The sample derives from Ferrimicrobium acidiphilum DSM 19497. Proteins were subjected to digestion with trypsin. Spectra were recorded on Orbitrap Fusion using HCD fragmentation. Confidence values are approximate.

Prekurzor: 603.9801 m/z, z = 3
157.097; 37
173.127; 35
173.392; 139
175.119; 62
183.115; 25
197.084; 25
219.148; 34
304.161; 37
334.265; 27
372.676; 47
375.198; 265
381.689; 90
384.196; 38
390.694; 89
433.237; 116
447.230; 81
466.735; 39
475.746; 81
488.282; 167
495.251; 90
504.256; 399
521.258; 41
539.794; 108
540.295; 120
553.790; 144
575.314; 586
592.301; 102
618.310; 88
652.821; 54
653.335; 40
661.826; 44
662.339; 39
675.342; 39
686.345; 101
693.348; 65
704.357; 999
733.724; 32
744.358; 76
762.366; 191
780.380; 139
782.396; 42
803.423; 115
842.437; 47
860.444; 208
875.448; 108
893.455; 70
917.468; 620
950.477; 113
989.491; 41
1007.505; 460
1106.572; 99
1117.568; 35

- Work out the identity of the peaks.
  175.119 [y1], 304.161 [y2], 375.198 [y3], 488.282 [y4], 575.314 [y5], 704.357 [y6], 803.423 [y7], 860.444 [y8], 917.468 [y9], 782.396 [y15^2], 521.258 [b4], 592.301 [b5], 693.348 [b6], 780.380 [b7], 390.694 [b7^2], 893.455 [b8], 447.230 [b8^2], 950.477 [b9], 475.746 [b9^2], 1007.505 [b10], 504.256 [b10^2], 1106.572 [b11], 553.790 [b11^2], 618.310 [b12^2], 661.826 [b13^2], 686.345 [y6-H2O], 842.437 [y8-H2O], 675.342 [b6-H2O], 762.366 [b7-H2O], 381.689 [b7-H2O^2], 875.448 [b8-H2O], 466.735 [b9-H2O^2], 989.491 [b10-H2O], 495.251 [b10-H2O^2], 652.821 [b13-H2O^2], 219.148 [a2], 157.097 [GV internal]

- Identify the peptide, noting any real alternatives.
  VFHHATSLGGVESLAER
Chance of being right: 99%

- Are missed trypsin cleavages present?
  None present.

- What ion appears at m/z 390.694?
  mz=390.694; ion=b7^2; description=the first 7 residues (VFHHATS), charge 2+

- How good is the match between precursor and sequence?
  The theoretical m/z is 603.9796, which gives an error of +0.8 ppm.